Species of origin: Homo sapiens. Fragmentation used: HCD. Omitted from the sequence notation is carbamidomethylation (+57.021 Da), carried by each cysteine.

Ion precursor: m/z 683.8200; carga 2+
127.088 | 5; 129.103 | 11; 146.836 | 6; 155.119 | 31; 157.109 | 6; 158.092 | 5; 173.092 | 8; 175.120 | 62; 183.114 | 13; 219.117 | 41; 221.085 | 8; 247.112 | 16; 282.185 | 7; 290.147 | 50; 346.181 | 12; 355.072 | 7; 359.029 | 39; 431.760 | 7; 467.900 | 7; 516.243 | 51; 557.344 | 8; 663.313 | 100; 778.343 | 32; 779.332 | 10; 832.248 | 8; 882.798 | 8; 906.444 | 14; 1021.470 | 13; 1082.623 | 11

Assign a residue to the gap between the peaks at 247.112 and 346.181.
The spacing of 99.069 matches valine (V), whose residue mass is 99.068.

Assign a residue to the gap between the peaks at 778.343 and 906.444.
Measured gap 128.101 versus residue mass 128.095: a match to lysine (K).

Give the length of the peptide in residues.
The peptide has 11 residues.

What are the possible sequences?
M[+15.9949]VVDKDFPEDR
Assignment confidence: 0.99

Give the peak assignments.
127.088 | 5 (?); 129.103 | 11 (?); 146.836 | 6 (?); 155.119 | 31 (?); 157.109 | 6 (y1-H2O); 158.092 | 5 (y1-NH3); 173.092 | 8 (?); 175.120 | 62 (y1); 183.114 | 13 (b2-CH4SO); 219.117 | 41 (a2); 221.085 | 8 (?); 247.112 | 16 (b2); 282.185 | 7 (b3-CH4SO); 290.147 | 50 (y2); 346.181 | 12 (b3); 355.072 | 7 (?); 359.029 | 39 (?); 431.760 | 7 (?); 467.900 | 7 (?); 516.243 | 51 (y4); 557.344 | 8 (?); 663.313 | 100 (y5); 778.343 | 32 (y6); 779.332 | 10 (?); 832.248 | 8 (?); 882.798 | 8 (?); 906.444 | 14 (y7); 1021.470 | 13 (y8); 1082.623 | 11 (?)

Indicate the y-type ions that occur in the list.
y1, y2, y4, y5, y6, y7 and y8.